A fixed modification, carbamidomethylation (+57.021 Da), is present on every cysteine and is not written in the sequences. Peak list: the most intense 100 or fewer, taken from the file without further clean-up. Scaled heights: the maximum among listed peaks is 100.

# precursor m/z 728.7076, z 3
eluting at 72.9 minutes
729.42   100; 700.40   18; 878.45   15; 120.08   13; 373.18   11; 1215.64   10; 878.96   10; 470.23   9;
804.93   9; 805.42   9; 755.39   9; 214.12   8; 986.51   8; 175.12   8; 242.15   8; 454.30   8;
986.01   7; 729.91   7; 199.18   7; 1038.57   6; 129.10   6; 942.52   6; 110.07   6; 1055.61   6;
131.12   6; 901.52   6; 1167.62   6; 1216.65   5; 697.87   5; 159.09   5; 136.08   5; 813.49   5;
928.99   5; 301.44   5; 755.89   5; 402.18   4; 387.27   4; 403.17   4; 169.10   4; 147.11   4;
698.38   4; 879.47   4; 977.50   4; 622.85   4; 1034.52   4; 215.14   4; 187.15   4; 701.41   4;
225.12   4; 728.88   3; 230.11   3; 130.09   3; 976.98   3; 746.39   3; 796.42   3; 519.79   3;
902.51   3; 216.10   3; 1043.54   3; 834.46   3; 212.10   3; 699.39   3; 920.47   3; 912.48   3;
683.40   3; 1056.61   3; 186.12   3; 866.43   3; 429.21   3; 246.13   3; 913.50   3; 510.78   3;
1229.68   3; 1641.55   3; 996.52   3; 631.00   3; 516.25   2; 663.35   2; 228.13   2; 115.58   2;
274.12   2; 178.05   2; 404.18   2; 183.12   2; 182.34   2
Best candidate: VNNTFVDNLEHTQVADLVR
Estimated confidence: almost certain
Modifications: none; Molecular formula: C94H150N28O32; Theoretical neutral mass: 2183.0971 Da; Precursor error: +1.8 ppm; Bonds covered: 11 of 18; Protein match: Pdzk1l protein (pdzk1, Q08BE7); Organism: Danio rerio; Observed mass: 2183.101 Da; Residues the ladder does not order: V1-N2, N8-L9, T12-D16, L17-V18
Peak labels:
m/z 110.07: Imm-H
m/z 120.08: Imm-F
m/z 175.12: y1
m/z 186.12: a2
m/z 214.12: b2
m/z 387.27: y3
m/z 429.21: b4
m/z 510.78: y9-H2O^2
m/z 519.79: y9^2
m/z 697.87: y12^2
m/z 698.38: y12^2 13C
m/z 746.39: y13-H2O^2
m/z 755.39: y13^2
m/z 755.89: y13^2 13C
m/z 796.42: y14-NH3^2
m/z 804.93: y14^2
m/z 805.42: y14^2 13C
m/z 878.45: y15^2
m/z 878.96: y15^2 13C
m/z 879.47: y15^2 13C2
m/z 901.52: y8
m/z 920.47: y16-NH3^2
m/z 928.99: y16^2
m/z 976.98: y17-H2O^2
m/z 986.01: y17^2
m/z 986.51: y17^2 13C
m/z 996.52: b18-H2O^2
m/z 1034.52: y18-NH3^2
m/z 1038.57: y9
m/z 1167.62: y10

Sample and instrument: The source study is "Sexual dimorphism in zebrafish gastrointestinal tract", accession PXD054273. Source organism: Danio rerio. Sample details: material: gastrointestinal tract. enzyme=trypsin. The instrument in this experiment was Q Exactive HF; ions were fragmented by HCD.